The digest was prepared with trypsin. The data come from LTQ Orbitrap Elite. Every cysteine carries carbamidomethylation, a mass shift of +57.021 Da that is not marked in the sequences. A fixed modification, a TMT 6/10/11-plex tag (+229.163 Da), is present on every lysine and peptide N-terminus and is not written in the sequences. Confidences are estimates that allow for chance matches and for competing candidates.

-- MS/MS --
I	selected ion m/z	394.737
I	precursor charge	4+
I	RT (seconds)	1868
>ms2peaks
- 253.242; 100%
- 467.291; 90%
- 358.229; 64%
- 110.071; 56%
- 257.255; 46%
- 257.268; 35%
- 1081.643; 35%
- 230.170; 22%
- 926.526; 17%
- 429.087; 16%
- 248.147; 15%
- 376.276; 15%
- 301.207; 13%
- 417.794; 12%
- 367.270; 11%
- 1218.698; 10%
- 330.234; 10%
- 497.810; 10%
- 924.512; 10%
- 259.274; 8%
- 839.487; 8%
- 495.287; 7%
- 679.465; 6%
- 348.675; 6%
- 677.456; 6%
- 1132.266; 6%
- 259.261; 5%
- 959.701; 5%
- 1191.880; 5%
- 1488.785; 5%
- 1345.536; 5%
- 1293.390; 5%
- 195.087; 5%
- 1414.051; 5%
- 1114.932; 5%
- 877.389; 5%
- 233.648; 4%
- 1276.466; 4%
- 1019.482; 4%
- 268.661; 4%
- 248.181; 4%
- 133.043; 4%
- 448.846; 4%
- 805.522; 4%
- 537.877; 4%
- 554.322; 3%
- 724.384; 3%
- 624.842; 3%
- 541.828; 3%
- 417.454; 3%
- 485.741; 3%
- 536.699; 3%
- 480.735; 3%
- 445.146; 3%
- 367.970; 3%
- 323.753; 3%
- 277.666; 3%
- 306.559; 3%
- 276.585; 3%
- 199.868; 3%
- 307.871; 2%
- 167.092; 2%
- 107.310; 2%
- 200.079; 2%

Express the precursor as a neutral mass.
1574.919 Da, found by subtracting 1.00728 from the m/z and multiplying the difference by 4.

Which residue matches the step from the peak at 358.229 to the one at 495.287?
A difference of 137.058 is observed; it matches histidine (H), residue mass 137.059.

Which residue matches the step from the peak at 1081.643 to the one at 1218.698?
The match is histidine (H): gap 137.055, residue mass 137.059.

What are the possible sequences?
AGHSCTKK
Match probability: 99%

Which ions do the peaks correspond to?
110.07,imm. H
133.04,imm. C(cam)
167.09,internal GH-CO
195.09,internal GH
230.17,tag ion
248.15,b3++
301.21,b1
330.23,a2
358.23,b2
367.27,y2++
376.28,y1
417.79,y3++
467.29,a3
495.29,b3
497.81,y4++
1081.64,y5
1218.70,y6

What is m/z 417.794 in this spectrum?
m/z 417.794 is assigned as y3++, that is, the last 3 residues (TKK), charge 2+.